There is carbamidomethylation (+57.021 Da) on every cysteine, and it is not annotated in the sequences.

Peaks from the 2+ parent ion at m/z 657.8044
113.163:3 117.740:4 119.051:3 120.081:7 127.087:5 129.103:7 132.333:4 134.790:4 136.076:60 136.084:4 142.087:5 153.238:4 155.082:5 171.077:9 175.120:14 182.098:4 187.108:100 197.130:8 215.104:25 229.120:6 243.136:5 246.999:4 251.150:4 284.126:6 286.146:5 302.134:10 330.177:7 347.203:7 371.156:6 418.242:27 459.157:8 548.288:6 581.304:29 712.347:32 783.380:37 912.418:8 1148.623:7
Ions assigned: 136.076: immonium Y; 175.120: y1; 187.108: a2; 215.104: b2; 284.126: b3-H2O; 302.134: b3; 330.177: y3-NH3; 347.203: y3; 418.242: y4; 581.304: y5; 712.347: y6; 783.380: y7; 912.418: y8
Best hit: DVSTEAMYAATR [0.99]
Mods: none; Elemental formula: C54H87N15O21S; Backbone bonds with an ion: 9 of 11; Source protein: Glutamyl-tRNA(Gln) amidotransferase subunit A, mitochondrial (QRSL1, Q9H0R6); Residues: 354-365; Neutral mass: 1313.594 Da

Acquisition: Sample species: Homo sapiens. Fragmented by HCD.